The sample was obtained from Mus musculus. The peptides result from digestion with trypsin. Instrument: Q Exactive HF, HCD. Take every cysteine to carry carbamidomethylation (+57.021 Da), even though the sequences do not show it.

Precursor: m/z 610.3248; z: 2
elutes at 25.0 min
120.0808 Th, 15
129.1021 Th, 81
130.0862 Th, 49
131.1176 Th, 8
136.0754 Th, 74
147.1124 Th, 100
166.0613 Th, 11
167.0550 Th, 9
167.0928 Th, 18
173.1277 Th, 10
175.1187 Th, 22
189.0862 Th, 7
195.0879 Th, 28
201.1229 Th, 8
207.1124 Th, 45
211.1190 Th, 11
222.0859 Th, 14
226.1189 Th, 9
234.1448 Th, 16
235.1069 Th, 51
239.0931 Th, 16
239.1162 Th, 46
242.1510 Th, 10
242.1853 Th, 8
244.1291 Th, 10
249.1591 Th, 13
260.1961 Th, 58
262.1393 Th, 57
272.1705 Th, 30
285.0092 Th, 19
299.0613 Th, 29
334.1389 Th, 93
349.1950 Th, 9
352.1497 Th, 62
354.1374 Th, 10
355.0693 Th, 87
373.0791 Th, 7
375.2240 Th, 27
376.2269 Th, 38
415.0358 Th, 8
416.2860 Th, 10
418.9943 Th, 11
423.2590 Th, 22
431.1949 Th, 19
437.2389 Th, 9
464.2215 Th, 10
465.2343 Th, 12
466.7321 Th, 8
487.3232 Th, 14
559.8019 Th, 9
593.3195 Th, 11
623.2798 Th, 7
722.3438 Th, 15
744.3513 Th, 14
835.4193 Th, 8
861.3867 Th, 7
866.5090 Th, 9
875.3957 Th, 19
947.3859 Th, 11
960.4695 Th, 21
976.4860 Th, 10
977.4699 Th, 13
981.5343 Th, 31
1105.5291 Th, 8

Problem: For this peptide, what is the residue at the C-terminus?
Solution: Lysine, i.e. K.

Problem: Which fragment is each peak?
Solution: y1 = 147.1124 | y1-H2O = 129.1021 | y2 = 260.1961 | y1-NH3 = 130.0862 | b2 = 239.1162 | y9 = 981.5343 | b8 2+ = 431.1949 | y5 = 487.3232 | a2 = 211.1190 | internal LAG = 242.1510 | b3 = 354.1374 | y4 = 416.2860 | y10 2+ = 559.8019 | y8 = 866.5090 | y2-H2O = 242.1853 | b8 = 861.3867

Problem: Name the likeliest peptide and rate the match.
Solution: THN(+0.98)EHLAGVLK
Confidence: almost certain, 99%

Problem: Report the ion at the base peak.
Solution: For m/z 147.1124, the assignment is y1: the last residue (K), charge 1+.

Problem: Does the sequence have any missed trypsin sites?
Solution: Missed cleavages: none.